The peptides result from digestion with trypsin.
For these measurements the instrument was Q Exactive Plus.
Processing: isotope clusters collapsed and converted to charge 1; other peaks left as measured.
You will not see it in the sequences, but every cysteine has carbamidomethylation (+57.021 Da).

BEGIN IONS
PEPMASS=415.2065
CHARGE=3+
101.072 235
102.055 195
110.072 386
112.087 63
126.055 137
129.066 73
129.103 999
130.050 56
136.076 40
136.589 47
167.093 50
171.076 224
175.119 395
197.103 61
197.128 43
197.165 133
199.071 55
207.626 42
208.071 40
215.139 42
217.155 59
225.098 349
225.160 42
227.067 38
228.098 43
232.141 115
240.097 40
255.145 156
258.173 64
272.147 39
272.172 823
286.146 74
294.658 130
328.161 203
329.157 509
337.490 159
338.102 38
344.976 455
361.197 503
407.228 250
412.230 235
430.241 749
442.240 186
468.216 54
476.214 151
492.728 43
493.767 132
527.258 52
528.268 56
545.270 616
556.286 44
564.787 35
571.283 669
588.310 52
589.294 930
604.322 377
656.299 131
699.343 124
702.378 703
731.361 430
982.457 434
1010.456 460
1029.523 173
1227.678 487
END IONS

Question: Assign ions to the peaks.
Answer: 175.119 [y1 +R] | 272.172 [y2 +P] | 136.589 [y2++] | 430.241 [y4 +GT] | 545.270 [y5 +D] | 564.787 [y10++] | 329.157 [b3 +DGR] | 442.240 [b4 +I] | 571.283 [b5 +E] | 286.146 [b5++] | 699.343 [b6 +Q] | 255.145 [y2-NH3] | 412.230 [y4-H2O] | 527.258 [y5-H2O] | 656.299 [y6-NH3] | 328.161 [y6-H2O++] | 101.072 [immonium Q] | 102.055 [immonium E] | 112.087 [immonium R-NH3]

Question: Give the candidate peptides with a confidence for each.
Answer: DGRIEQDGTPR
Probability correct: 0.99